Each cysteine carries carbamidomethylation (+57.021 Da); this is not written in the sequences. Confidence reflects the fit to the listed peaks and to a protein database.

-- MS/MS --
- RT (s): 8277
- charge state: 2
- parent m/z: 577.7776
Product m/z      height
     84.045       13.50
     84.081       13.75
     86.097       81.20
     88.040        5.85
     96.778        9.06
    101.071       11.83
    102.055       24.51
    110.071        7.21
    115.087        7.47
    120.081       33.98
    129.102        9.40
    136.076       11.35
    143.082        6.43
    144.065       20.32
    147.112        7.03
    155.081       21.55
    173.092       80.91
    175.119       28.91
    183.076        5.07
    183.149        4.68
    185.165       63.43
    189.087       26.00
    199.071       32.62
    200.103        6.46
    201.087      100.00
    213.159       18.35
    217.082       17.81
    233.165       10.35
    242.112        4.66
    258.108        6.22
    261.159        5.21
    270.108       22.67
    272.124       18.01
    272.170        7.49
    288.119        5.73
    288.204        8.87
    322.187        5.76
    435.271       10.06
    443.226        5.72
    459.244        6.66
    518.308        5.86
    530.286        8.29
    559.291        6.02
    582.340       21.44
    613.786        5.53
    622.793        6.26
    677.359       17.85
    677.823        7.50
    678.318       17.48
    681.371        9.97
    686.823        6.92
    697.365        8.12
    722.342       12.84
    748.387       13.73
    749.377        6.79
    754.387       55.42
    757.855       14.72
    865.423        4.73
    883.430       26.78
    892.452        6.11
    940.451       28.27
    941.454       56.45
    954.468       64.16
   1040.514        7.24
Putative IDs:
- AEAEGDFFIR - 99%
Mods: none; Chemical formula: C52H75N13O17; Theoretical neutral mass: 1153.5404 Da; Error: +0.2 ppm
Explained peaks: immonium E-H2O (84.05), immonium L/I (86.10), immonium D (88.04), immonium E (102.06), immonium F (120.08), a2 (173.09), y1 (175.12), b2-H2O (183.08), b2 (201.09), internal FI-CO (233.17), internal AEG (258.11), internal FI (261.16), b3 (272.12), y2 (288.20), y3 (435.27), y4 (582.34), y5 (697.37), y6 (754.39), y7-H2O (865.42), y7 (883.43), y8 (954.47)
Probably mixed in: DTAAQETEHAFAHFR, charge 3, m/z 577.60; its peaks: b2 (217.08), b3 (288.12), y2 (322.19), y3 (459.24), y4 (530.29), y6 (748.39)

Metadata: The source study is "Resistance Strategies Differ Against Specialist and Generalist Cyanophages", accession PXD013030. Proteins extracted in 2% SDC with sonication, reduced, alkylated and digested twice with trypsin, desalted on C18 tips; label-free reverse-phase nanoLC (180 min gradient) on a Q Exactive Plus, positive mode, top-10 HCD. Conditions of this sample: organism: Synechococcus; treatment: cyanophage infection. Proteins were digested with trypsin. Fragmentation technique: HCD.